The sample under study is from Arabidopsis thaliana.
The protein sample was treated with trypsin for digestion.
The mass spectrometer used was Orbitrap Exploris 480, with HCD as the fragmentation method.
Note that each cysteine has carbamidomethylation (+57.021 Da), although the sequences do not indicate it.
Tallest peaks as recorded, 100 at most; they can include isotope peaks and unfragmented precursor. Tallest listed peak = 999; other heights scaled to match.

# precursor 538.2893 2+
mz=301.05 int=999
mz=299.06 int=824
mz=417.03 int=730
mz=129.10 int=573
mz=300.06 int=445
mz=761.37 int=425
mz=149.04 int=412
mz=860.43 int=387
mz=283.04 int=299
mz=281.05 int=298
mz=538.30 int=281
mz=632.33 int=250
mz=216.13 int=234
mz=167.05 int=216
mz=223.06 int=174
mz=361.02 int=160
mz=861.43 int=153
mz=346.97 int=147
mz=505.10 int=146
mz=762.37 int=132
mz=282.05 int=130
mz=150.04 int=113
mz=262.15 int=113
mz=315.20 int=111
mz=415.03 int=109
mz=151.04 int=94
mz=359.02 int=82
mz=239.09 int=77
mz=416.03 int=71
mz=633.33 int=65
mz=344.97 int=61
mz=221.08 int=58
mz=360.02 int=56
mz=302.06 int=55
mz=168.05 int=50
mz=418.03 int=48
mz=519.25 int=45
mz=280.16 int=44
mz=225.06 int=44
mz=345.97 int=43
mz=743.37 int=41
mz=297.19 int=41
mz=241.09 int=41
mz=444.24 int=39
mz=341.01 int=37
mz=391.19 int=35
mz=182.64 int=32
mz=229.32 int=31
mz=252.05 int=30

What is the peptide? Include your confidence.
SKVEGAIESR
Posterior probability: 99%
Runners-up: -

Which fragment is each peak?
216.13 is b2; 262.15 is y2; 297.19 is b3-H2O; 315.20 is b3; 444.24 is b4; 632.33 is y6; 633.33 is y6 iso1; 761.37 is y7; 762.37 is y7 iso1; 860.43 is y8

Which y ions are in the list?
y2, y6, y7 and y8.